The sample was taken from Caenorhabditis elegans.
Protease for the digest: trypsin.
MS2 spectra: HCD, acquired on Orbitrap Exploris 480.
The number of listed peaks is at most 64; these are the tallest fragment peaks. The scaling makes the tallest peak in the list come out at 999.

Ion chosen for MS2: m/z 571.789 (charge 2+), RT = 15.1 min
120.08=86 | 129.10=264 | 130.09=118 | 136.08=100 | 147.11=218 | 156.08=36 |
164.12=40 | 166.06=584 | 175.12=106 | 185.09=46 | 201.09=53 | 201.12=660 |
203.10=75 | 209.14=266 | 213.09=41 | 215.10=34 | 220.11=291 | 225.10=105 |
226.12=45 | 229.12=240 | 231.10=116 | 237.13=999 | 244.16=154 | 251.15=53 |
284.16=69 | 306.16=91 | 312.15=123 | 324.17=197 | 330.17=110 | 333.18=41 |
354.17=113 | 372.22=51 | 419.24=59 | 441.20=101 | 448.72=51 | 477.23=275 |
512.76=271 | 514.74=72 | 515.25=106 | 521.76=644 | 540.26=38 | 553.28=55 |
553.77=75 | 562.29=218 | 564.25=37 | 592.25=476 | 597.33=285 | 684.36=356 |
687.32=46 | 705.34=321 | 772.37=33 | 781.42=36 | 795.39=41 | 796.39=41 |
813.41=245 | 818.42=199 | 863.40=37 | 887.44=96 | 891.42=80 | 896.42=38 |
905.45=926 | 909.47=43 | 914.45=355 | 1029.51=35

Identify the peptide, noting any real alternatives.
1) DLTESPQQPK [99%]

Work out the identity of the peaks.
147.11 y1; 244.16 y2; 372.22 y3; 597.33 y5; 684.36 y6; 813.41 y7; 914.45 y8; 229.12 b2; 330.17 b3; 129.10 y1-H2O; 130.09 y1-NH3; 795.39 y7-H2O; 448.72 y8-H2O++; 312.15 b3-H2O; 201.12 a2; 354.17 internal PQQ; 441.20 internal SPQQ; 796.39 y7-H2O isotope

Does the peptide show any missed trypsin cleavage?
Missed cleavages: none.

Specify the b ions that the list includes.
b2 and b3.

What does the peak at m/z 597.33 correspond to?
m/z 597.33 = y5; the last 5 residues (PQQPK), charge 1+.